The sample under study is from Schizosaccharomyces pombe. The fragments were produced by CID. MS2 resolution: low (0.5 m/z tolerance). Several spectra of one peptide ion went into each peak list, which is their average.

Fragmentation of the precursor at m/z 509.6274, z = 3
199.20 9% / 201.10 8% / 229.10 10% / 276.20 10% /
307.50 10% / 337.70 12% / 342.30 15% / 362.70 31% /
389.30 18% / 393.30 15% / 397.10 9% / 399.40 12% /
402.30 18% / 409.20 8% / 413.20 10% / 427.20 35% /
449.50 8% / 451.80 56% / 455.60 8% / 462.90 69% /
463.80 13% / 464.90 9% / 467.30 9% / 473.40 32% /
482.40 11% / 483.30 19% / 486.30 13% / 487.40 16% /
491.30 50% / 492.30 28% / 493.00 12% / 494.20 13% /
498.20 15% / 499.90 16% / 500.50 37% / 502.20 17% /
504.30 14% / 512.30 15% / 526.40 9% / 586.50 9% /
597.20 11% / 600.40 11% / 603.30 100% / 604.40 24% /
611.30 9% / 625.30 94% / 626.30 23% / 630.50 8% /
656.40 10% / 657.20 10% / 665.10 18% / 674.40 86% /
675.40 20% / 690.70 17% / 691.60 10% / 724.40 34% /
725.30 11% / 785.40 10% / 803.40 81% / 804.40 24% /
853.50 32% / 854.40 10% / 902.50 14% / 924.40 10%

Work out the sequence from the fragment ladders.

The uncharged mass of the precursor at m/z 509.6274 (3+) is 1525.860 Da.

Take water plus a proton (19.018) as the start and read the y series from the C-terminus:
y2 276.20: +257.18 = tentatively A + W, or E + K/Q, or R + T, order unknown
y3 389.30: +113.10 = L/I
y4 504.30: +115.00 = D
y5 603.30: +99.00 = V
y6 674.40: +71.10 = A
y7 803.40: +129.00 = E
y8 902.50: +99.10 = V
Last y ion to MH+: 624.37 = a gap (residues unknown)

b series, N-terminal end first, starting from the mass of a proton (1.007):
b2 199.20: +198.19 = tentatively P + T, or V + V, order unknown
b(n) 512.30: +313.10 = a gap (residues unknown)
b(n) 625.30: +113.00 = L/I
b(n) 724.40: +99.10 = V
b(n) 853.50: +129.10 = E

Together the steps give <gap 198.19><gap 313.10>LVEAVDL<gap 257.18>, with each open stretch written as its mass. L is written for L/I.

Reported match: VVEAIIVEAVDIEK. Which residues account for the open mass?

Gap 198.19 -> VV (198.137)
Gap 313.10 -> EAI (313.164)
Gap 257.18 -> EK (257.138)
Calculated mass 1525.860 Da; observed 1525.860 Da.

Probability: 99%
Annotated peaks: y5 = 603.30, b6 = 625.30, y6 = 674.40, y7 = 803.40, b9^2 = 462.90, y8^2 = 451.80, b8^2 = 427.20, b7 = 724.40, b8 = 853.50, b7^2 = 362.70, y7 M+1 = 804.40, y5 M+1 = 604.40, b6 M+1 = 626.30, y6 M+1 = 675.40, y3 = 389.30, y12^2 = 665.10, y7^2 = 402.30, b5 = 512.30, y8 = 902.50, y4 = 504.30, y6^2 = 337.70, b7 M+1 = 725.30, y11^2 = 600.40, y2 = 276.20, b8 M+1 = 854.40, b2 = 199.20